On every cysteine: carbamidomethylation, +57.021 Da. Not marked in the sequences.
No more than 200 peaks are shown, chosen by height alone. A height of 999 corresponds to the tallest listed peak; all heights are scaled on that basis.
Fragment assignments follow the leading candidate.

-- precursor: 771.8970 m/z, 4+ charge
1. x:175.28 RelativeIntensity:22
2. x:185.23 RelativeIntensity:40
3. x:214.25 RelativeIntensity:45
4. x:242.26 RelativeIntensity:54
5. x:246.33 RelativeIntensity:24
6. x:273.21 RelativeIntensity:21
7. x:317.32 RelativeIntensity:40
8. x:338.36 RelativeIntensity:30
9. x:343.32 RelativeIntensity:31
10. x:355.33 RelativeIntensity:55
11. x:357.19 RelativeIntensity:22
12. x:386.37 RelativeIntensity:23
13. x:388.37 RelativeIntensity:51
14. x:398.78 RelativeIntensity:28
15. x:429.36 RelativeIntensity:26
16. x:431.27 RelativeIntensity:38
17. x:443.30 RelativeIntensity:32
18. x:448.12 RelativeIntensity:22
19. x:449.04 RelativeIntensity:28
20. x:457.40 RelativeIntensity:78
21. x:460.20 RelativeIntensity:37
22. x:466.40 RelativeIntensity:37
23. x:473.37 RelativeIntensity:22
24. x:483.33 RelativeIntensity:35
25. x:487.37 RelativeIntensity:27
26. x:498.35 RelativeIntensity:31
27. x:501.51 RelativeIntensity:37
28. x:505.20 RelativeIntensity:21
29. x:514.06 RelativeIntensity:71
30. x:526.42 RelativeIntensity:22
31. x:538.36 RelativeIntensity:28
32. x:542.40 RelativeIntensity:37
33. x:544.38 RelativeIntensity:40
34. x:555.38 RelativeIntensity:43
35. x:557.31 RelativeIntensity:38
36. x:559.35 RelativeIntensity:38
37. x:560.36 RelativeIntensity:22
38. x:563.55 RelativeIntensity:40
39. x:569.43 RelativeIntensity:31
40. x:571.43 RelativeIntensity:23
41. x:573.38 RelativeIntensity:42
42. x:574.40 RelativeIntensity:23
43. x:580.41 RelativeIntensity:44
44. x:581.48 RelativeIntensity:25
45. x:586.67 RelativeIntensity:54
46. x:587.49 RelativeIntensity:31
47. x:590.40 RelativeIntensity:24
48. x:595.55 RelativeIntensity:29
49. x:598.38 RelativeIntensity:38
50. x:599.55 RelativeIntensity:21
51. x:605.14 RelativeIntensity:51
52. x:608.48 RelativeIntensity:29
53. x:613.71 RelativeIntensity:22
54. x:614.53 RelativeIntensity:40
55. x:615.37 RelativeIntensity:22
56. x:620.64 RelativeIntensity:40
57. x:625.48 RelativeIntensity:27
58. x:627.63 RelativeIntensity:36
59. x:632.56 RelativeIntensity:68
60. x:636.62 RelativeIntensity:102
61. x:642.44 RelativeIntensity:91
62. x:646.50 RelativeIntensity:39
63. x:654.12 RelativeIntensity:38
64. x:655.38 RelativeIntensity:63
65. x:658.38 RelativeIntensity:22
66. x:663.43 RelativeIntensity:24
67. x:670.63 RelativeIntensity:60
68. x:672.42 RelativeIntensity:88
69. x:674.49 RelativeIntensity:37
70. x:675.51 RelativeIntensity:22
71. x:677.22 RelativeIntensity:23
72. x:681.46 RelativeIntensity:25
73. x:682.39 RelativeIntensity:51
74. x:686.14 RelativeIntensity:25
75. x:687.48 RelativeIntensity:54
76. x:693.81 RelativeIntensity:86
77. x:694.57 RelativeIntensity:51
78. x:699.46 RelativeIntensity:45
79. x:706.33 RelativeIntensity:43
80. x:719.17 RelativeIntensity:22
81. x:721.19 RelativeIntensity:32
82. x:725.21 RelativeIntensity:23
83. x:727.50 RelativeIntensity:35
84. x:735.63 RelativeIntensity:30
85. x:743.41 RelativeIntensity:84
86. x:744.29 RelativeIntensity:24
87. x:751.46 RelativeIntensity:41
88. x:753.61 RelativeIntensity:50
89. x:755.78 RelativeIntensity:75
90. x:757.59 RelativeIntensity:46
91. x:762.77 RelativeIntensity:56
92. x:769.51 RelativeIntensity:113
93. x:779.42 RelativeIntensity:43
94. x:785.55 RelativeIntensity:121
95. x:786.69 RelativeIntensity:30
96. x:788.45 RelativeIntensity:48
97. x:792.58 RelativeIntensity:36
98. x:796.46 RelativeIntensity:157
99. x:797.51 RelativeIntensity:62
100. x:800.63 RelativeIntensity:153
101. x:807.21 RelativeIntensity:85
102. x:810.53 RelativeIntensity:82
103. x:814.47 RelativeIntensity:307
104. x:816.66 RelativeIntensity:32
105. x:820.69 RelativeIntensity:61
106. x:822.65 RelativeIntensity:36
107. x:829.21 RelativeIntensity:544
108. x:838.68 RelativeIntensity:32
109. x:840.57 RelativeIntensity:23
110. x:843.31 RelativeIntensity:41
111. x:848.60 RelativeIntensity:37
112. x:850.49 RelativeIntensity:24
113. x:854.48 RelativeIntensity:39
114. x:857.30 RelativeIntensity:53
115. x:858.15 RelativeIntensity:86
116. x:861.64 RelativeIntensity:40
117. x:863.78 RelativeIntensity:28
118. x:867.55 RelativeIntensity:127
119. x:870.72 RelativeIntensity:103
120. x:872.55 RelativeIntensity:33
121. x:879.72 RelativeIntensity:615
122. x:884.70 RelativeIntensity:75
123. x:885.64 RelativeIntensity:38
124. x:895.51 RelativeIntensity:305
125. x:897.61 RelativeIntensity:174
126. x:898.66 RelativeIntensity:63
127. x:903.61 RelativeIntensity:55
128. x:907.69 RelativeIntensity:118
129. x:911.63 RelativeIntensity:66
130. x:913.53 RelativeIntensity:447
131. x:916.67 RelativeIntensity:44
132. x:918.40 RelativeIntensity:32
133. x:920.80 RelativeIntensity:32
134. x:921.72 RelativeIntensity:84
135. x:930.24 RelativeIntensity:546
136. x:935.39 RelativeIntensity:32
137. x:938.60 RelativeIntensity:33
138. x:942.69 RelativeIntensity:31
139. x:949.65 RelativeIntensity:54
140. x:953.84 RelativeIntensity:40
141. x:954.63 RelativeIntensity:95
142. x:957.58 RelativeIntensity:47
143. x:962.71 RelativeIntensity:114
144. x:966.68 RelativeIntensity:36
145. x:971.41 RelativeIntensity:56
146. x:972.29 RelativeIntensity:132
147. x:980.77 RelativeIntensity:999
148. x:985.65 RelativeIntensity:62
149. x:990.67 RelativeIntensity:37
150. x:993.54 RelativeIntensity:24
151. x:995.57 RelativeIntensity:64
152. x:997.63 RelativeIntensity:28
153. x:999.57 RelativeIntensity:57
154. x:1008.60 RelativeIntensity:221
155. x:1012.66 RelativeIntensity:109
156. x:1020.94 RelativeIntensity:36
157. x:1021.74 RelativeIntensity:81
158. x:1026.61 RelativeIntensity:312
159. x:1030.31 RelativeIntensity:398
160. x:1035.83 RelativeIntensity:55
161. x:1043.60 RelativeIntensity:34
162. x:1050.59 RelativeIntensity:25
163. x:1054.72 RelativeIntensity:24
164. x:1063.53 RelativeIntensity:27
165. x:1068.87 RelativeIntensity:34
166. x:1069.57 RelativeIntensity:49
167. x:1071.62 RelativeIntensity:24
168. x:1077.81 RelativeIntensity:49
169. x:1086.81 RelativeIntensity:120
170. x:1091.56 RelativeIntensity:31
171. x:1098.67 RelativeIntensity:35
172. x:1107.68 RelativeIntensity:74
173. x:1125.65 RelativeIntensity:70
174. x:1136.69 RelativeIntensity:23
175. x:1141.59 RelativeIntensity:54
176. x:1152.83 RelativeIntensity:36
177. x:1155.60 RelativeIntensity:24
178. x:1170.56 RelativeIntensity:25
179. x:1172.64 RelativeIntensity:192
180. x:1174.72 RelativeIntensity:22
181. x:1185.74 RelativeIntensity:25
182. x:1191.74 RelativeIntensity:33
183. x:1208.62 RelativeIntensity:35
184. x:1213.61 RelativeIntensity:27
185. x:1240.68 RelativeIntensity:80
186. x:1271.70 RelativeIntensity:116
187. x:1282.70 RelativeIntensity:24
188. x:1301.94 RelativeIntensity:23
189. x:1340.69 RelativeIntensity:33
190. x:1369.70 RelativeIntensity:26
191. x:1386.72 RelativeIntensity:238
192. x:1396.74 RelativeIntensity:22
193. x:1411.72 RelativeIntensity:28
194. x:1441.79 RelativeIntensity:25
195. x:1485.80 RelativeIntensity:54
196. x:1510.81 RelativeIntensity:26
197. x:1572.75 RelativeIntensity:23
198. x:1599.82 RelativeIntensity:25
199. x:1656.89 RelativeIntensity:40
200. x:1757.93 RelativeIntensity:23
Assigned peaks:
y2 246.33
y3 317.32
y4 388.37
y7 769.51
y8 897.61
y9 1012.66
y10 1172.64
y11 1271.70
y11^2 636.62
y12 1386.72
y12^2 693.81
y15 1656.89
y15^2 829.21
y16 1757.93
y16^2 879.72
y17^2 930.24
y18^2 980.77
y19^2 1030.31
y20^2 1086.81
b2 242.26
b3 355.33
b4 483.33
b5 598.38
b6 699.46
b7 814.47
b8 913.53
b9 1026.61
b10 1125.65
b17^2 907.69
y16-H2O^2 870.72
b5-H2O 580.41
b8-H2O 895.51
b9-H2O 1008.60
b10-H2O 1107.68
a2 214.25
b14^2 or y13^2 743.41
b7-H2O or y22^3 796.46
y14^2 or b15^2 800.63
y8 isotope 898.66
Matches:
- QLLQDTDVLVTTTGNVDVCDKHMLAAVK	0.99
Mass error: -1.4 ppm | Matched intensity: 52% | Bond coverage: 21 of 27 | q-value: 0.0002 | Precursor neutral mass: 3083.559 Da | Order not fixed by the main ion series: Q1-L2, G14-V16, H22-L24, V27-K28

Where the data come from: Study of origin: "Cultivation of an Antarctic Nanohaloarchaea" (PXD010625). The sample: run type: fraction series; organism: Candidatus Nanohaloarchaeum antarcticus with Halorubrum lacusprofundi (enrichment co-culture); material: cells (whole cell protein extract); extract: SDS-PAGE gel slice, in-gel trypsin digest; fraction: gel slice below 52 kDa. Proteins were cut into peptides with trypsin. These spectra were measured on Orbitrap Fusion Lumos. Fragment masses are of low resolution, good to about 0.5 m/z.